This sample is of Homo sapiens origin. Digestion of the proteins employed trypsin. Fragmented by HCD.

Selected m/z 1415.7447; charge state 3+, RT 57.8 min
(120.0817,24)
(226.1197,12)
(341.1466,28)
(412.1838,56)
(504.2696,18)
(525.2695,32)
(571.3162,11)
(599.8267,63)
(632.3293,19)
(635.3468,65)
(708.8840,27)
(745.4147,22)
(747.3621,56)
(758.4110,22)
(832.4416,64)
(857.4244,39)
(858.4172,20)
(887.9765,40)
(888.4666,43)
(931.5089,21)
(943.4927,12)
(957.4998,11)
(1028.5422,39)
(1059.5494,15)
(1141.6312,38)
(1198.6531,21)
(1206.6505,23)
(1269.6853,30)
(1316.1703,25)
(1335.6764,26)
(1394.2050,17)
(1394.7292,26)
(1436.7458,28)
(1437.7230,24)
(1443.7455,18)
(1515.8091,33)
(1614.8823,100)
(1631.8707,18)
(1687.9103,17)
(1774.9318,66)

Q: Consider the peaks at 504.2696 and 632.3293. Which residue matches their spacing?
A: The gap comes to 128.0597. The residue that fits is glutamine (Q), residue mass 128.0586.

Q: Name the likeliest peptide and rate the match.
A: RSSVSTEPLALGAFVVPNEAIGFQPQLTEFQVSLQDLEK
Certainty: confident, 99%

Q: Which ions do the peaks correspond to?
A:
m/z 120.0817: F immonium
m/z 226.1197: QP internal
m/z 341.1466: PNE internal
m/z 412.1838: PNEA internal
m/z 504.2696: y_4
m/z 525.2695: PNEAI internal
m/z 571.3162: b_11^2
m/z 599.8267: b_12^2
m/z 632.3293: y_5
m/z 635.3468: b_13^2
m/z 708.8840: b_14^2
m/z 745.4147: y_6
m/z 747.3621: b_7
m/z 758.4110: b_15^2
m/z 832.4416: y_7
m/z 887.9765: y_15^2
m/z 931.5089: y_8
m/z 943.4927: y_16-NH3^2
m/z 957.4998: b_9
m/z 1028.5422: b_10
m/z 1059.5494: y_9
m/z 1141.6312: b_11
m/z 1198.6531: b_12
m/z 1206.6505: y_10
m/z 1269.6853: b_13
m/z 1316.1703: y_23^2
m/z 1335.6764: y_11
m/z 1436.7458: y_12
m/z 1515.8091: b_15
m/z 1614.8823: b_16
m/z 1774.9318: y_15

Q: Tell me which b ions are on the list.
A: b7, b9, b10, b11, b12, b13, b14, b15 and b16.

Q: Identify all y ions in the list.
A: y4, y5, y6, y7, y8, y9, y10, y11, y12, y15 and y23.

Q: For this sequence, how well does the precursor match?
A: The deviation from the calculated m/z of 1415.7408 is +2.8 ppm.